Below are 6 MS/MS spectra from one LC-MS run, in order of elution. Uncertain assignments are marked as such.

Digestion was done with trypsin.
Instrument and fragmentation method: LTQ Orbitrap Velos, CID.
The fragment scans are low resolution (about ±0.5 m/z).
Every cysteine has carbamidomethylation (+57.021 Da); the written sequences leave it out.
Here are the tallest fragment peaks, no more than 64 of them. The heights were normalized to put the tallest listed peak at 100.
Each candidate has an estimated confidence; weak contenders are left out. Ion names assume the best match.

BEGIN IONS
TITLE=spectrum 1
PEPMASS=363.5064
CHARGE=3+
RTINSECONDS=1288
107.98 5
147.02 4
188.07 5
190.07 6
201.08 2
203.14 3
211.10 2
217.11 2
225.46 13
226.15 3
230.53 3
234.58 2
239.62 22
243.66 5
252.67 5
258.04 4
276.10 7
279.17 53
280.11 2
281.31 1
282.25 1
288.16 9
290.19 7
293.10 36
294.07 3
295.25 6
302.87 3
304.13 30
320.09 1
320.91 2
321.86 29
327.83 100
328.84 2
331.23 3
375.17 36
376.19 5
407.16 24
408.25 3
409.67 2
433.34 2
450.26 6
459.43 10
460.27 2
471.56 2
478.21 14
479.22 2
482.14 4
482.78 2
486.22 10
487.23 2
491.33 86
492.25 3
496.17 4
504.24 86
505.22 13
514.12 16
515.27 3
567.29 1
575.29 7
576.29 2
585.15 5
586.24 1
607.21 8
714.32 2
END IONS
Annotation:
y2 +ER	304.13
y3 +A	375.17
y3^2+	188.07
y4 +E	504.24
y4^2+	252.67
y5 +A	575.29
y5^2+	288.16
b2 +EQ	258.04
b4 +QQ	514.12
b5 +A	585.15
b5^2+	293.10
b6 +E	714.32
y5-H2O^2+	279.17
y7-H2O^2+	407.16
b4-H2O	496.17
y4-H2O or a4	486.22
y3 13C	376.19
y4 13C	505.22
b4 13C	515.27
y5 13C	576.29
b5 13C	586.24
Candidate: EQQQAEAER, probability 0.50 / anything else, probability 0.50
Observed mass: 1087.497 Da

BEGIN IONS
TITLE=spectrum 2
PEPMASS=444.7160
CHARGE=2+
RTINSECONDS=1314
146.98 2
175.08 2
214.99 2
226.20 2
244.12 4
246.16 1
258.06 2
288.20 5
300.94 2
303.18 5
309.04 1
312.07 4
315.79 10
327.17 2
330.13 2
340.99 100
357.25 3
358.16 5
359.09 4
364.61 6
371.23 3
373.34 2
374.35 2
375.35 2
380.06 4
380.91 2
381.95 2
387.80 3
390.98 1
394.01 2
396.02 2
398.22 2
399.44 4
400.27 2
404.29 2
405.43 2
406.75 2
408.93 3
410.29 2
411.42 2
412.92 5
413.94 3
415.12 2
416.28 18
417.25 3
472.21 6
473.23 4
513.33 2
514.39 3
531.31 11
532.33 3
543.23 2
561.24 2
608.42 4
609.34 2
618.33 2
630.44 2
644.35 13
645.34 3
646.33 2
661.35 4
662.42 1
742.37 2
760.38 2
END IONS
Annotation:
y2 +RK	303.18
y3 +N	417.25
y4 +N	531.31
b2 +EN	244.12
b3 +N	358.16
b4 +N	472.21
y4-H2O	513.33
b3-NH3	340.99
a3	330.13
y4 13C	532.33
Candidate: ENNNNRK, probability 0.85 / anything else, probability 0.15
Calculated monoisotopic mass: 887.4209 Da | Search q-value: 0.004 | Observed mass: 887.417 Da

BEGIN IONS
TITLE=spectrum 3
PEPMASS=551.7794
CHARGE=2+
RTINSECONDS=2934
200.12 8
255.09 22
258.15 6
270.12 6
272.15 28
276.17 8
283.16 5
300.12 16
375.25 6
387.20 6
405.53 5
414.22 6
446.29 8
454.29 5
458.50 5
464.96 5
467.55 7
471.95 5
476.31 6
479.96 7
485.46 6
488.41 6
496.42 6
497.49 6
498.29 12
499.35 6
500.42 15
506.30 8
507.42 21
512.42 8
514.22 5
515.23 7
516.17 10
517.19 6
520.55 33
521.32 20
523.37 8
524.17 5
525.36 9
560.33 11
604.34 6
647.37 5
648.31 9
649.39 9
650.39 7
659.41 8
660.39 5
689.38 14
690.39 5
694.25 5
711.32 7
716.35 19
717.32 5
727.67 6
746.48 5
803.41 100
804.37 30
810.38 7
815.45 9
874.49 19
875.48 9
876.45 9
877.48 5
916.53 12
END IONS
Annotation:
y2 +EK	276.17
y3 +V	375.25
y4 +A	446.29
y5 +N	560.33
y6 +E	689.38
y7 +N	803.41
y8 +L	916.53
b2 +WL	300.12
b3 +N	414.22
y2-H2O	258.15
b4-H2O	525.36
b6-NH3	711.32
b7-NH3	810.38
a2	272.15
y6 13C	690.39
y7 13C	804.37
Candidate: WLNENAVEK, probability 0.98
Calculated monoisotopic mass: 1101.5455 Da | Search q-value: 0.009 | Observed mass: 1101.544 Da

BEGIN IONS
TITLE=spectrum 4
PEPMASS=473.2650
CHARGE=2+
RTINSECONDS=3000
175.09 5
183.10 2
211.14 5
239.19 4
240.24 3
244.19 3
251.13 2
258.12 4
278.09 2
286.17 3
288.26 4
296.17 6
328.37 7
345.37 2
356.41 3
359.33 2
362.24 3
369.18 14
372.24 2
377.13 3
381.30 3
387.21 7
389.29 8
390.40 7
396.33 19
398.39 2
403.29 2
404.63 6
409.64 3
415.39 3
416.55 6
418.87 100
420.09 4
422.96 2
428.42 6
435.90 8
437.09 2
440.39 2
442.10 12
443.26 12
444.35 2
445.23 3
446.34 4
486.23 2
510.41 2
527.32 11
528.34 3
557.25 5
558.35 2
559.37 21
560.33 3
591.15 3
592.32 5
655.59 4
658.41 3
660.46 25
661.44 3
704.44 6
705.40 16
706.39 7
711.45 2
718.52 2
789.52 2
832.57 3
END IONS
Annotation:
y1 +R	175.09
y2 +L	288.26
y3 +T	389.29
y5 +VA	559.37
y6 +T	660.46
b3 +MPG	286.17
b4 +T	387.21
b5 +V	486.23
b6 +A	557.25
b7 +T	658.41
y3-NH3	372.24
y4-NH3	443.26
b2-H2O	211.14
b4-H2O	369.18
a3	258.12
y4-NH3 13C	444.35
y5 13C	560.33
y6 13C	661.44
Candidate: MPGTVATLR, probability 0.85 / anything else, probability 0.15
Calculated monoisotopic mass: 944.5113 Da | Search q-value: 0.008 | Observed mass: 944.515 Da

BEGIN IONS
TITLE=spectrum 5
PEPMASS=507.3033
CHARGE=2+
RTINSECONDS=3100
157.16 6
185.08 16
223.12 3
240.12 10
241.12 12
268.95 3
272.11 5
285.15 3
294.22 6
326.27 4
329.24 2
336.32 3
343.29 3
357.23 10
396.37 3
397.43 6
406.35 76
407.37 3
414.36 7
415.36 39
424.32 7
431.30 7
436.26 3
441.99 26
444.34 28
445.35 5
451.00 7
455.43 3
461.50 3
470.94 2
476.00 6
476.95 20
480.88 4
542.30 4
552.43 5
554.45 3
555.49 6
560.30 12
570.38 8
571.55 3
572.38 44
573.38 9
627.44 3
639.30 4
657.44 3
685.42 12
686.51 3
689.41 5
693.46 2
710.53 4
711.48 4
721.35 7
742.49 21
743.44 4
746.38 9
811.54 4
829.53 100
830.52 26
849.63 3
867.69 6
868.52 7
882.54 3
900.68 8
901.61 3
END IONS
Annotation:
y5	572.38
y6 +L	685.42
y7 +G	742.49
y8 +S	829.53
y8^2+	415.36
y9 +A	900.68
b2 +[Acetyl]-AA	185.08
b3 +S	272.11
b4 +G	329.24
y5-H2O	554.45
y8-H2O	811.54
y8-H2O^2+	406.35
y9-H2O	882.54
y9-H2O^2+	441.99
b5-H2O	424.32
b8-H2O	721.35
a2	157.16
y5 13C	573.38
y6 13C	686.51
y7 13C	743.44
y8 13C	830.52
y9 13C	901.61
Candidate: [Acetyl]-AASGLIPSKK, probability 0.95
Calculated monoisotopic mass: 1012.5917 Da | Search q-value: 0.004 | Observed mass: 1012.592 Da

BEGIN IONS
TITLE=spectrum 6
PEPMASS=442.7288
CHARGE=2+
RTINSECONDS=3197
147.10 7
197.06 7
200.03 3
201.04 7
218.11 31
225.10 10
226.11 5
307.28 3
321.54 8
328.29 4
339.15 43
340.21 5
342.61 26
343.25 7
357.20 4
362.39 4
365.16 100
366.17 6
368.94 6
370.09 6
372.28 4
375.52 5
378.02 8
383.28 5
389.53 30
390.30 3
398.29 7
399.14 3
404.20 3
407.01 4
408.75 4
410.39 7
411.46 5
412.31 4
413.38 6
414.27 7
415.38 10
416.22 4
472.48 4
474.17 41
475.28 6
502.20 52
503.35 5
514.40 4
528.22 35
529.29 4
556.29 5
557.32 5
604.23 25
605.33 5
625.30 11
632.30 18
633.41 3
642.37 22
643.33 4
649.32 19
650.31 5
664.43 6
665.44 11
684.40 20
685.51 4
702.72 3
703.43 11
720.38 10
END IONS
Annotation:
y1 +K	147.10
y2 +A	218.11
y3 +F	365.16
y4 +Y	528.22
y5 +N	642.37
b3 +ELN	357.20
y5-NH3	625.30
b2-H2O	225.10
b3-H2O	339.15
b4-H2O	502.20
b5-H2O	649.32
b6-H2O	720.38
y3 13C	366.17
b4-H2O 13C	503.35
y4 13C	529.29
y5 13C	643.33
Candidate: ELNYFAK, probability 0.98
Calculated monoisotopic mass: 883.4440 Da | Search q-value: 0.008 | Observed mass: 883.443 Da